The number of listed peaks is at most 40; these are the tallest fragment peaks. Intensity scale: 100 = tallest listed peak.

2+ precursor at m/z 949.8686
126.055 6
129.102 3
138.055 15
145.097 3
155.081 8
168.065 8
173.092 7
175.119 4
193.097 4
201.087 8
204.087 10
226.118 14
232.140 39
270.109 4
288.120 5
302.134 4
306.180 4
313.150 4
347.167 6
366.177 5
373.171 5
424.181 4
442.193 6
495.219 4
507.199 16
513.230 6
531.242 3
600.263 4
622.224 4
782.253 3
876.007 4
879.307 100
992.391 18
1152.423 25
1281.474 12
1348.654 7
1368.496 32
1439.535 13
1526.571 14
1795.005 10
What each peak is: 175.119 -> y1 +R, 232.140 -> y2 +G, 347.167 -> y3 +N[Deamidated], 507.199 -> y4 +C[Carbamidomethyl], 622.224 -> y5 +D, 782.253 -> y6 +C[Carbamidomethyl], 879.307 -> y7 +P, 992.391 -> y8 +L, 1152.423 -> y9 +C[Carbamidomethyl], 1281.474 -> y10 +E, 1368.496 -> y11 +S, 1439.535 -> y12 +A, 1526.571 -> y13 +S, 173.092 -> b2 +AT, 373.171 -> b4 +AE, 531.242 -> b6 +SA, 155.081 -> b2-18, 226.118 -> b3-18, 442.193 -> b5-18, 513.230 -> b6-18, 600.263 -> b7-18, 145.097 -> a2, 201.087 -> internal-AE, 270.109 -> internal-AES-18, 288.120 -> internal-AES, 302.134 -> internal-TAE
Putative IDs:
1) ATAESASEC[Carbamidomethyl]LPC[Carbamidomethyl]DC[Carbamidomethyl]N[Deamidated]GR	99%
Modifications: carbamidomethylation on C9, carbamidomethylation on C12, carbamidomethylation on C14 and deamidation on N15
Formula: C71H115N23O32S3
Calculated monoisotopic mass: 1897.7241 Da
Backbone bonds with an ion: 14 of 16
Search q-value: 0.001
Taxon: Homo sapiens
Precursor neutral mass: 1897.723 Da

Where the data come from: The sample material stems from Homo sapiens. The sample: strain: LN308 glioblastoma cell line; material: conditioned medium (secretome); medium: serum-free DMEM; extract: ethanol-precipitated proteins, tryptic digest. Proteins were digested with trypsin. Spectrometer: Q Exactive.